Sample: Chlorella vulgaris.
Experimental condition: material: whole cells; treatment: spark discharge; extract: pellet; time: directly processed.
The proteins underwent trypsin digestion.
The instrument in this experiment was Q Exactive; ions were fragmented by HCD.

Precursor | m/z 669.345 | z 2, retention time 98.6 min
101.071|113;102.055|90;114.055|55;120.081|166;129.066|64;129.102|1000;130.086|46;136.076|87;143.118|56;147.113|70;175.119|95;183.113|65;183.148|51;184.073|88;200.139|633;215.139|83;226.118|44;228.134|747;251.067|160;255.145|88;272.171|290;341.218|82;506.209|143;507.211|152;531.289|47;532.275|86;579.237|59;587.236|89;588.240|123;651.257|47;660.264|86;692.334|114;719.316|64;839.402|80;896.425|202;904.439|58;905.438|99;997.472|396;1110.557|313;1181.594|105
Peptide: [+57.0215]-VAITGFGSFEPR 85%
Elemental formula: C61H92N16O18 | Theoretical neutral mass: 1336.6776 Da | Matched intensity: 70% | Cleavages seen: 8 of 11 | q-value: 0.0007 | Protein match: Uncharacterized protein (D9Q98_005558, A0A9D4TM70) | Position in protein: 84-95 | Organism: Chlorella vulgaris | Observed mass: 1336.675 Da
Assignments:
102.06,E immonium
120.08,F immonium
129.10,a1
175.12,y1
200.14,a2
215.14,int. IT
228.13,b2
255.15,y2-NH3
272.17,y2
341.22,b3
692.33,y6
839.40,y7
896.43,y8
997.47,y9
1110.56,y10
1181.59,y11